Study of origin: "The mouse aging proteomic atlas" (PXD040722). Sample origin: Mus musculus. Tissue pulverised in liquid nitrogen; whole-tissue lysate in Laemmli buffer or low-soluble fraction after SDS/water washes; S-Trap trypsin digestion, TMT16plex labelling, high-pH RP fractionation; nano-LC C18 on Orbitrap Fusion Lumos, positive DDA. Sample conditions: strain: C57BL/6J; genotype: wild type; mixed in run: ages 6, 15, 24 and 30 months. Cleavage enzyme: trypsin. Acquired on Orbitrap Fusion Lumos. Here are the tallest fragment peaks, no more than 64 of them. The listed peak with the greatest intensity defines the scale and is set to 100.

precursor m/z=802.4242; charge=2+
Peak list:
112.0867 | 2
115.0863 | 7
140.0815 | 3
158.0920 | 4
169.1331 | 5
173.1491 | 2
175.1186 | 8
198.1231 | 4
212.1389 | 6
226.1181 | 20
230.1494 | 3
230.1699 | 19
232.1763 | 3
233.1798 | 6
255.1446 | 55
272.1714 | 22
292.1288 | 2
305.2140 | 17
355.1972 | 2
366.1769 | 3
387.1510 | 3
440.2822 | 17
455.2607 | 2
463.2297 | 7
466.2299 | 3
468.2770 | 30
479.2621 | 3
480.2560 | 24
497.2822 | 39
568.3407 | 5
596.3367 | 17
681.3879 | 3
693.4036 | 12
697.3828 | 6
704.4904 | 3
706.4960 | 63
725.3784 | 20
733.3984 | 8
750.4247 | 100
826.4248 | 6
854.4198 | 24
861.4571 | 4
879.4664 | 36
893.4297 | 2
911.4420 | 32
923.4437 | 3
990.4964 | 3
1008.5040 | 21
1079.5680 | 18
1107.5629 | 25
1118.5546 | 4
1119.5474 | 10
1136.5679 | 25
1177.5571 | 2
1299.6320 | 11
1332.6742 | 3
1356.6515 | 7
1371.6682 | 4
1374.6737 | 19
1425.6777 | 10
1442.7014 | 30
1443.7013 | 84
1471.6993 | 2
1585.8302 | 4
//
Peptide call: (+304.21)-YQEEGPVPQPR - 99%
PTMs: a TMTpro tag on the N-terminus; Formula: C65[13C]7H111N17[15N]2O22; Calculated mass: 1602.8327 Da; Matched intensity: 64%; Bonds covered: 8 of 10; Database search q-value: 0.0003; Source protein: Tight junction protein 2 (Tjp2, Q9Z0U1); Protein positions: 459-469; Organism: Mus musculus; Order taken from the database: P6-V7, P8-Q9
Annotation:
112.09  imm R-NH3
158.09  y1-NH3+
175.12  y1+
198.12  int(PQ-CO)
226.12  int(PQ)
255.14  y2-NH3+
272.17  y2+
305.21  intact tag
387.15  int(QEE)
440.28  a1+
468.28  b1+
480.26  y4-NH3+
497.28  y4+
568.34  a2+
596.34  b2+
693.40  y6+
697.38  a3+
725.38  b3+
733.40  y7-NH3+
750.42  y7+
826.42  a4+
854.42  b4+
861.46  y8-H2O+
879.47  y8+
893.43  b5-H2O+
911.44  b5+
1079.57  a7+
1107.56  b7+
1118.55  y10-H2O+
1119.55  y10-NH3+
1136.57  y10+
1332.67  b9+